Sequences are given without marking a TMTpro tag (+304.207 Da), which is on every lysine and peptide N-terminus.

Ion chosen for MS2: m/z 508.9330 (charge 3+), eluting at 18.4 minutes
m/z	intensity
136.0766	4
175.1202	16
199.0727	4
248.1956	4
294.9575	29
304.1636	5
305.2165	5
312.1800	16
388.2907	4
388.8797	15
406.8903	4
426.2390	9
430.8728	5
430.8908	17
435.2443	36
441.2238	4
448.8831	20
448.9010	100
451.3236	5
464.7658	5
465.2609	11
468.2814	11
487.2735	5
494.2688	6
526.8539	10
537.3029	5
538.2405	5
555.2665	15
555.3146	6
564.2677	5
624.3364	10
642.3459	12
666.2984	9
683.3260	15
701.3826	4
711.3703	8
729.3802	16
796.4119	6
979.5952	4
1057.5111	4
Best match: YSSSLQNHER [near certain, 99%]
Mods: only the fixed ones
Chemical formula: C58[13C]7H102N18[15N]2O22
Protein: Zinc finger protein 952 (Zfp952, B0V2W4)
Fragment annotation: 175.1202: y1 +R; 304.1636: y2 +E; 441.2238: y3 +H; 555.2665: y4 +N; 683.3260: y5 +Q; 796.4119: y6 +L; 1057.5111: y9 +SSS; 468.2814: b1 +Y; 555.3146: b2 +S; 642.3459: b3 +S; 729.3802: b4 +S; 538.2405: y4-17; 666.2984: y5-17; 537.3029: b2-18; 624.3364: b3-18; 711.3703: b4-18; 701.3826: a4; 136.0766: imm Y; 305.2165: tag ion

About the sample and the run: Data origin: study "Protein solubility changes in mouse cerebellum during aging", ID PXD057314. The sample was sourced from Mus musculus. Sample conditions: run type: fraction series; material: cerebellum; fraction: 54. The peptides come from proteins digested with trypsin. Instrument = Orbitrap Exploris 480; fragmentation = HCD.